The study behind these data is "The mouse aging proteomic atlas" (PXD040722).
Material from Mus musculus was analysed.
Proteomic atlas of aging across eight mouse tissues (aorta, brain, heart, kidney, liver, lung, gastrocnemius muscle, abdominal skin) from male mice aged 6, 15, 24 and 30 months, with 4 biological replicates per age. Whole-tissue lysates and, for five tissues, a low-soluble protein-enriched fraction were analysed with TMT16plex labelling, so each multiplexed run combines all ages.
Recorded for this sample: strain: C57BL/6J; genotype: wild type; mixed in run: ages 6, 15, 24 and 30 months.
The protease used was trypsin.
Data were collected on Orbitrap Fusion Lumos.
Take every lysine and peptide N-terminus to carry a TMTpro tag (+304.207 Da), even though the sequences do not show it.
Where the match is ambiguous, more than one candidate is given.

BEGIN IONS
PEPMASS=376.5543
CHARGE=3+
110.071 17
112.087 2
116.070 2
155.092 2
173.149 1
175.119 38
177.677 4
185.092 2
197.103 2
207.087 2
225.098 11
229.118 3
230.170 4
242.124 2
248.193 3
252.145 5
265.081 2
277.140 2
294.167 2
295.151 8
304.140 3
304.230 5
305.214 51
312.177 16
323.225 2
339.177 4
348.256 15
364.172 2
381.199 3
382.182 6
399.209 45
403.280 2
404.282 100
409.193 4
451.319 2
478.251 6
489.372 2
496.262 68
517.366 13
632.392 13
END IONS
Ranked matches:
1. VLDPSHR, almost certain
PTMs: only the fixed ones | Molecular formula: C43[13C]7H83N13[15N]2O14 | Calculated monoisotopic mass: 1126.6419 Da | Error: -0.8 ppm | Neutral mass: 1126.641 Da | Order not fixed by the main ion series: none
Matched peaks: imm H 110.071 | imm R-17 112.087 | y1 175.119 | int PS 185.092 | int SH-28 197.103 | int SH-18 207.087 | int SH 225.098 | int LD 229.118 | y2-18 294.167 | y2-17 295.151 | tag ion 305.214 | y2 312.177 | y3-18 381.199 | y3-17 382.182 | y3 399.209 | b1 404.282 | y4-18 478.251 | a2 489.372 | y4 496.262 | b2 517.366 | b3 632.392